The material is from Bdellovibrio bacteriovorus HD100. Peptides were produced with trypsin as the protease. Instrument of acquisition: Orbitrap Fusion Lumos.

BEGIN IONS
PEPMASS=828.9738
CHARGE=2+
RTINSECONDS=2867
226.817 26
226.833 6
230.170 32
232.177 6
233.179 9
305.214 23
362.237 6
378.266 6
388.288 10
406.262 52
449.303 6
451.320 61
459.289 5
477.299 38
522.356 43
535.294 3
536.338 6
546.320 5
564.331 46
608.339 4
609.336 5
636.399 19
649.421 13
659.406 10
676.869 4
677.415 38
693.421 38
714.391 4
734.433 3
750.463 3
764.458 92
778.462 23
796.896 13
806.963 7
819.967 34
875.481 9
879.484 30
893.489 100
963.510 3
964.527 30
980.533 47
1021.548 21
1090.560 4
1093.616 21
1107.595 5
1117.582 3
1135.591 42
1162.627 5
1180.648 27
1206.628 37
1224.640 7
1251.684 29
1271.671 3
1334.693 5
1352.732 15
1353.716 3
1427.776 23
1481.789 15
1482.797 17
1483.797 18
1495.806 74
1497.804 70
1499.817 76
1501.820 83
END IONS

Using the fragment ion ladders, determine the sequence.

The neutral mass calculated from the precursor m/z 828.9738 and charge 2+ is 1655.933 Da.

The y series is read from the C-terminus and starts from water plus a proton (19.018):
y1 451.320: +432.302 = K(+304.21)
y2 522.356: +71.036 = A
y3 636.399: +114.043 = N
y4 693.421: +57.022 = G
y5 764.458: +71.037 = A
y6 879.484: +115.026 = D
y7 980.533: +101.049 = T
y8 1093.616: +113.083 = L/I
y9 1180.648: +87.032 = S
y10 1251.684: +71.036 = A
Between the last y ion and the whole peptide (MH+): 405.26 = T with the terminal +304.21

b series, N-terminal end first, starting from the mass of a proton (1.007):
b1 406.262: +405.255 = T with the terminal +304.21
b2 477.299: +71.037 = A
b3 564.331: +87.032 = S
b4 677.415: +113.084 = L/I
b5 778.462: +101.047 = T
b6 893.489: +115.027 = D
b7 964.527: +71.038 = A
b8 1021.548: +57.021 = G
b9 1135.591: +114.043 = N
b10 1206.628: +71.037 = A
Beyond the last b ion, up to the whole peptide (MH+, less water): 432.30 = K(+304.21)

(tmtpro)-TASLTDAGNAK(tmtpro), calculated mass 1655.934 Da, is the peptide that was matched. Caveat: nothing in these steps tells L from I.

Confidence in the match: 0.99
What each peak is:
y1: 451.32
y2: 522.36
y3: 636.40
y4: 693.42
y5: 764.46
y6: 879.48
y7: 980.53
y8: 1093.62
y9: 1180.65
y10: 1251.68
b1: 406.26
b2: 477.30
b3: 564.33
b4: 677.42
b5: 778.46
b6: 893.49
b7: 964.53
b8: 1021.55
b9: 1135.59
b10: 1206.63
y7-NH3: 963.51
b2-H2O: 459.29
b3-H2O: 546.32
b4-H2O: 659.41
b6-H2O: 875.48
b9-H2O: 1117.58
a1: 378.27
a2: 449.30
a3: 536.34
a4: 649.42
a5: 750.46
a9: 1107.60
precursor-H2O 2+: 819.97
tag ion: 305.21